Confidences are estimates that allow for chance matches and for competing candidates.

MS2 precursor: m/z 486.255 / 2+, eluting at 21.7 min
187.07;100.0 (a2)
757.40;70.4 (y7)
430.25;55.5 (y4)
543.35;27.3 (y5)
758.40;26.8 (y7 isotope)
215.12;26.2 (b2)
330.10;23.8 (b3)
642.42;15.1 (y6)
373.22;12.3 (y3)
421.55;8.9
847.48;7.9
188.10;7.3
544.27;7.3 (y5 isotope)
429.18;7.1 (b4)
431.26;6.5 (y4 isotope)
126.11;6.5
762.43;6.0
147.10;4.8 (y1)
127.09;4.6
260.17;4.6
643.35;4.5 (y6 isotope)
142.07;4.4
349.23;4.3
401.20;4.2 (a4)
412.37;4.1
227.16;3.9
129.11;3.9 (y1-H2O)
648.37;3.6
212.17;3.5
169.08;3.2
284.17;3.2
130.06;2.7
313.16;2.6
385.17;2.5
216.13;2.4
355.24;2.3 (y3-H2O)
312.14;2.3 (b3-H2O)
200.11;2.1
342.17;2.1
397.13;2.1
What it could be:
1. DVDVLGPEK	0.99
Chemical formula: C42H70N10O16; Explained intensity: 81%; Bonds covered: 6 of 8; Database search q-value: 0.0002; Protein's organism: Ruminiclostridium cellulolyticum; Neutral mass: 970.495 Da

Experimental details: Conditions of this sample: organism: Ruminiclostridium cellulolyticum + Desulfovibrio vulgaris + Methanospirillum hungatei + Methanosaeta concilii; strain: H10 + Hildenborough + JF-1 + GP6; material: cells (quad-culture cell pellet); medium: modified VM medium with 10 g/L cellulose. The protease used was trypsin. Setup: LTQ Orbitrap Elite, HCD. Fragment tolerance: 0.5 m/z.